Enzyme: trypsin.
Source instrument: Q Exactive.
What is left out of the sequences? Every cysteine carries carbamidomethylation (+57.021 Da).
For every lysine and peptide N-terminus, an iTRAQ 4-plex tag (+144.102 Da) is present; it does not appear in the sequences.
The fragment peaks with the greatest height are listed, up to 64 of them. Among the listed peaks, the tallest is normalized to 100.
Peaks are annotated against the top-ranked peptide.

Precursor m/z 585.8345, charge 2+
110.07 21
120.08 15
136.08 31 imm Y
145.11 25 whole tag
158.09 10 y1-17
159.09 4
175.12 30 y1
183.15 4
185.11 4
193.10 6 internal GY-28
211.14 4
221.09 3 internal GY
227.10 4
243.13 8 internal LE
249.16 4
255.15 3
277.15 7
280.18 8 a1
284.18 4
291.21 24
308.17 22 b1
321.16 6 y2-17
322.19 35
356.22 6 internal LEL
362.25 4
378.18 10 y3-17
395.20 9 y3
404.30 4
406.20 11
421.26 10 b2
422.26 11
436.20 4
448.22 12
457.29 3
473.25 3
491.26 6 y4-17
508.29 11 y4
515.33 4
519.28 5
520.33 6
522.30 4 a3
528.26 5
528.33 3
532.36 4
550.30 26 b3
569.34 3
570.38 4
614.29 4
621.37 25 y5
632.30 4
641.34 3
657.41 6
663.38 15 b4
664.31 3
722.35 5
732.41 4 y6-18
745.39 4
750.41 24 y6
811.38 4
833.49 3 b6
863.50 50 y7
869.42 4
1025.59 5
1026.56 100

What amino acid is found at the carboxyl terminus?
Arginine, written R.

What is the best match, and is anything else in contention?
YLELLGYR
Confidence: 99%

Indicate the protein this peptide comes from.
Protein transport protein Sec31A (Sec31a, Q3UPL0), residues 488 to 495.